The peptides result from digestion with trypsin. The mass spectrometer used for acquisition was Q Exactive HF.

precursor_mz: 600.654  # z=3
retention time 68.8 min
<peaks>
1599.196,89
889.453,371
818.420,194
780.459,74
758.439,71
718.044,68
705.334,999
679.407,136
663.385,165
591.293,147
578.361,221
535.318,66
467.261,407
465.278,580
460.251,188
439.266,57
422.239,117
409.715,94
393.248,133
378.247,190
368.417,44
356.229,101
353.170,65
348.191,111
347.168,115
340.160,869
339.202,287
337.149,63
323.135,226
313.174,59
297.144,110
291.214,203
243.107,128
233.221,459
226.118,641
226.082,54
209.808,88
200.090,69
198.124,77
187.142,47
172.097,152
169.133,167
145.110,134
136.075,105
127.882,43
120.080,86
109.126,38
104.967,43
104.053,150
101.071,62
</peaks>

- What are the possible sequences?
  {"(itraq4)-SDLMNIAMTTLSSK(itraq4)": 0.99}

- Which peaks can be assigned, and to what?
  705.334: b5
465.278: y3
889.453: b7
578.361: y4
291.214: y1
818.420: b6
378.247: y2
460.251: b3
104.053: immonium M
591.293: b4
679.407: y5
145.110: intact tag
347.168: b2
780.459: y6

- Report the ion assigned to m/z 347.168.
  The peak at m/z 347.168 is the ion b2, which here means the first 2 residues (SD), charge 1+.

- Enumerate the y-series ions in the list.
  y1, y2, y3, y4, y5 and y6.

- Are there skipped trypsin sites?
  Missed sites: 0.

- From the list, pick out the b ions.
  b2, b3, b4, b5, b6 and b7.